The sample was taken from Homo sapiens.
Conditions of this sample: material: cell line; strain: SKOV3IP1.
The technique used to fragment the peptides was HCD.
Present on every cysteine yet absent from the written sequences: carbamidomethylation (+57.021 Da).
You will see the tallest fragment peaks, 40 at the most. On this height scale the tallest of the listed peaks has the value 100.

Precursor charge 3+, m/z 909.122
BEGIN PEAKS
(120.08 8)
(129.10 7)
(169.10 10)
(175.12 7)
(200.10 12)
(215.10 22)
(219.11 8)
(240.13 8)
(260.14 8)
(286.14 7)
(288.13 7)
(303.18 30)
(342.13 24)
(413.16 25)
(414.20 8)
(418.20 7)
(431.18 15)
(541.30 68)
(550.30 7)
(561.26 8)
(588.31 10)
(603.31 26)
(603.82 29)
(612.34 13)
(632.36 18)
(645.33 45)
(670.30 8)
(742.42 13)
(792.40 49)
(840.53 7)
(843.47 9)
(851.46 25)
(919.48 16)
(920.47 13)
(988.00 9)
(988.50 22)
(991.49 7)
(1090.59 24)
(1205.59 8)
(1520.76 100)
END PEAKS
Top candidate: YPGLQALDEEYLKVDAQFGGIDQR
Est. probability: 0.90
Elemental formula: C122H185N31O40
Share of listed intensity explained: 47%
Species: Homo sapiens
Order not fixed by the main ion series: Y1-K13, V14-D15, G20-I21
What each peak is: b13+ = 1520.76; y7+ = 792.40; y6+ = 645.33; y2+ = 303.18; y11++ = 603.31; int(VD) = 215.10; y8+ = 920.47; int(QA) = 200.10; y5+ = 588.31; y11+ = 1205.59; immonium F = 120.08; y3+ = 418.20; int(VDA) = 286.14; y9+ = 991.49; y1+ = 175.12